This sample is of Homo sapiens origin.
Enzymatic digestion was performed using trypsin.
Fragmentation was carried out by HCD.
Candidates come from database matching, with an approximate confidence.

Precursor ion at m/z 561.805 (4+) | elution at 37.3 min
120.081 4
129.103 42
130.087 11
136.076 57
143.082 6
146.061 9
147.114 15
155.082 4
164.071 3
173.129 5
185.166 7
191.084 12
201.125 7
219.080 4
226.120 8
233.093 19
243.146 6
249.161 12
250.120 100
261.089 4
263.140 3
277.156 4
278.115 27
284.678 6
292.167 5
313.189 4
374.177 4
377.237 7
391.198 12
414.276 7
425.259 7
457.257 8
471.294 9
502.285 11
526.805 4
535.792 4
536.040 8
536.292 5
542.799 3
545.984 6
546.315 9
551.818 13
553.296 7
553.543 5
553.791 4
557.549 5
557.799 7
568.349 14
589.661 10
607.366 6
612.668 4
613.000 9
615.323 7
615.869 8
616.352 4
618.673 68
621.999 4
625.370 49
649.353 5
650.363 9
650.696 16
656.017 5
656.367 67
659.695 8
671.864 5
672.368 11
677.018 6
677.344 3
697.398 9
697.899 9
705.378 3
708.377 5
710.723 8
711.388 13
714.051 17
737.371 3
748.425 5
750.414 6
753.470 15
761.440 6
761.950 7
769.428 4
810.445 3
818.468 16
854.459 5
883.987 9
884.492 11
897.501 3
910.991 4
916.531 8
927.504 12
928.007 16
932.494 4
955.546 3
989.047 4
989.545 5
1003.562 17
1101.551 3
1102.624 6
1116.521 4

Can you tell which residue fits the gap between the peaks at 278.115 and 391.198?
The two peaks differ by 113.083; this matches leucine or isoleucine (L/I), residue mass 113.084.

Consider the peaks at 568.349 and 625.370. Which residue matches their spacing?
Gap 57.021: glycine (G), residue mass 57.021.

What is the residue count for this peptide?
20 residues.

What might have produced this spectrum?
1) NYLSMNKYKVSYKGPGPGIK: near certain, 99%

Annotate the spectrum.
129.103,y1-H2O
130.087,y1-NH3
136.076,Imm-Y
147.114,y1
155.082,internal GP
173.129,internal LS-CO
191.084,internal SM-CO
201.125,internal LS
219.080,internal SM
243.146,internal NK
249.161,internal YL-CO
250.120,a2
261.089,b2-NH3
277.156,internal YL
278.115,b2
284.678,y6++
292.167,internal KY
313.189,y7++
374.177,b3-NH3
377.237,y8++
391.198,b3
414.276,y4
471.294,y5
502.285,y10++
545.984,y15+++
546.315,y15+++ 13C
551.818,y11++
557.549,precursor-NH3++++
557.799,precursor-NH3++++ 13C
568.349,y6
589.661,y16+++
615.869,y12++
618.673,y17+++
625.370,y7
656.367,y18+++
697.398,y13++
697.899,y13++ 13C
710.723,y19+++
737.371,b12-H2O++
753.470,y8
761.440,y14++
818.468,y15++
883.987,y16++
884.492,y16++ 13C
916.531,y9
927.504,y17++
928.007,y17++ 13C
1003.562,y10
1102.624,y11

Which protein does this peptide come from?
Beta-galactoside alpha-2,6-sialyltransferase 1 (ST6GAL1, P15907), residues 115 to 134.

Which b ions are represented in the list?
b2 and b3.

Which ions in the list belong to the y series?
y1, y4, y5, y6, y7, y8, y9, y10, y11, y12, y13, y14, y15, y16, y17, y18 and y19.

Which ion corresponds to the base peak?
At m/z 250.120 the ion is a2, which denotes the first 2 residues (NY), charge 1+, minus CO.